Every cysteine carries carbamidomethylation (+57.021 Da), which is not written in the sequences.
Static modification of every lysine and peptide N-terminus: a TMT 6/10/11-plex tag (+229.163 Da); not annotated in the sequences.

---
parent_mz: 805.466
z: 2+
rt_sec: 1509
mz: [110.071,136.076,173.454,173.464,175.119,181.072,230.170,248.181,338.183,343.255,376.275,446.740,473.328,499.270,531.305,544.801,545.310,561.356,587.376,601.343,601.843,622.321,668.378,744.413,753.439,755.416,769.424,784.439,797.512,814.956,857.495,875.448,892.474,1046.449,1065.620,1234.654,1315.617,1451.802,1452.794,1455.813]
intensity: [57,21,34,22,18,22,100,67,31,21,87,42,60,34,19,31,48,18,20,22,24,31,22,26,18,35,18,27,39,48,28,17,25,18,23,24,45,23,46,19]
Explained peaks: 376.275 -> y1 +K, 753.439 -> y4 +YVD, 1065.620 -> y7 +AQI, 343.255 -> b1 +L, 545.310 -> b3 +SD, 744.413 -> b5 +AQ, 857.495 -> b6 +I, 1234.654 -> b9 +YVD, 136.076 -> imm Y, 230.170 -> cleaved tag
First choice: LSDAQIYVDK (near certain, 99%)
Modified residues: only the fixed ones; Molecular formula: C67[13C]8H122N14[15N]2O22; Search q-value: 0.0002; Source protein: Interferon-induced protein with tetratricopeptide repeats 3 (IFIT3, O14879); Location: 110-119; Species: Homo sapiens

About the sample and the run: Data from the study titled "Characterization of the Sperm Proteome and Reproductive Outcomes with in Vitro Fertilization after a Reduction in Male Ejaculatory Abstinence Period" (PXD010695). Taxonomy: Homo sapiens. Conditions of this sample: material: sperm from semen; clinical group: normal. Proteolysis: trypsin. Peptides were fragmented with HCD and the spectra were recorded on Orbitrap Fusion.